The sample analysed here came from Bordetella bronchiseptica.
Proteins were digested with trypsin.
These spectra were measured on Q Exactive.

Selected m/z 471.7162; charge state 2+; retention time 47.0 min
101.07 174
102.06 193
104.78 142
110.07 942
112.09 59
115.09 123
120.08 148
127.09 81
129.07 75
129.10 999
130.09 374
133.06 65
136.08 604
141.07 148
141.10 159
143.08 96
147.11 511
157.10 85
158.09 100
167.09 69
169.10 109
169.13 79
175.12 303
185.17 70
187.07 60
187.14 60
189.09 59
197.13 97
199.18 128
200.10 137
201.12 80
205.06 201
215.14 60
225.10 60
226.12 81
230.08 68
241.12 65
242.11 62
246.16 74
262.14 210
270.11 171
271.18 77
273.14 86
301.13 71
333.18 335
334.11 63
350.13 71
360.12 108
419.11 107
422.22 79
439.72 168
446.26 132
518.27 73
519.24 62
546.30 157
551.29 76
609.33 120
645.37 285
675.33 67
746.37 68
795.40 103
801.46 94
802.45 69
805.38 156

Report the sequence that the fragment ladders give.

A precursor at m/z 471.7162 with charge 2+ means a neutral mass of 941.418 Da.

For the y series, read from the C-terminus and start from water plus a proton (19.018):
y1 147.11: +128.09 = K
y2 262.14: +115.03 = D
y3 333.18: +71.04 = A
y4 446.26: +113.08 = L/I
y5 609.33: +163.07 = Y
y? 795.40: +186.07 = possibly W, or A + D, or E + G
Between the last y ion and the whole peptide (MH+): 147.03 = M(+15.99)

b series, read from the N-terminus, starting from a proton (1.007):
b2 205.06: +204.05 = possibly G + M(+15.99)
b3 334.11: +129.05 = E

b 205.06 plus y 795.40 differs from the neutral mass plus two protons by 57.03 = G

The peptide that matches is M[Oxidation]GEYLADK, with a calculated mass of 941.416 Da. The mass differences alone cannot distinguish L from I.

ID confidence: 0.99
Fragment matches:
E immonium 102.06
y1-H2O 129.10
y1-NH3 130.09
Y immonium 136.08
b2-CH4SO 141.07
y1 147.11
b2 205.06
y2 262.14
b3-CH4SO 270.11
y3 333.18
b3 334.11
internal GEY 350.13
precursor-CH4SO^2 439.72
y4 446.26
y5 609.33
y7 795.40